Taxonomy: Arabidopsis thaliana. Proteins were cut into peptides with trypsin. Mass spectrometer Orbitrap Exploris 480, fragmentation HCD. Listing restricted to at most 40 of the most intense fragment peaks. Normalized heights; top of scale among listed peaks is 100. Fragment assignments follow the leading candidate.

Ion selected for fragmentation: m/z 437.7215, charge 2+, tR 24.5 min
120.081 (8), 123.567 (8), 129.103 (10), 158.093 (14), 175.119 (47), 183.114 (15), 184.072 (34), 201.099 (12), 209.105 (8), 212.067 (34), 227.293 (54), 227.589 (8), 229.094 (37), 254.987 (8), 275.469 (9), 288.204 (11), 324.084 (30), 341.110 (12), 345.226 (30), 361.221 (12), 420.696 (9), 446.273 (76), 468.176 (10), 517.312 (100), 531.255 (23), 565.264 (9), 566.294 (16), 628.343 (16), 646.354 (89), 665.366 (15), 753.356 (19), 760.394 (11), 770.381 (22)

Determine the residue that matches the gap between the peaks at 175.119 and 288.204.
The gap comes to 113.085. The residue that fits is leucine or isoleucine (L/I), residue mass 113.084.

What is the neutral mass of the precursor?
A neutral mass of 873.428 Da follows from (m/z − 1.00728) × 2.

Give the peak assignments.
y5 517.31, y6 646.35, y4 446.27, y1 175.12, b2 229.09, b2-NH3 212.07, y3 345.23, y6-H2O 628.34, y1-NH3 158.09, b3-NH3 341.11, a2 201.10, y7 760.39, y2 288.20

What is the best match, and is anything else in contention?
NNEATGIR
Certainty: firm

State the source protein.
Peptidyl-prolyl cis-trans isomerase FKBP43 (FKBP43, F4J9Q6), residues 18 to 25 (shared; other genes: 3).

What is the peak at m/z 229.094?
m/z 229.094: b2, the first 2 residues (NN), charge 1+.

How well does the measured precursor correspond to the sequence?
Taking 437.7225 as the calculated m/z, the error equals -2.3 ppm.

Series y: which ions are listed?
y1, y2, y3, y4, y5, y6 and y7.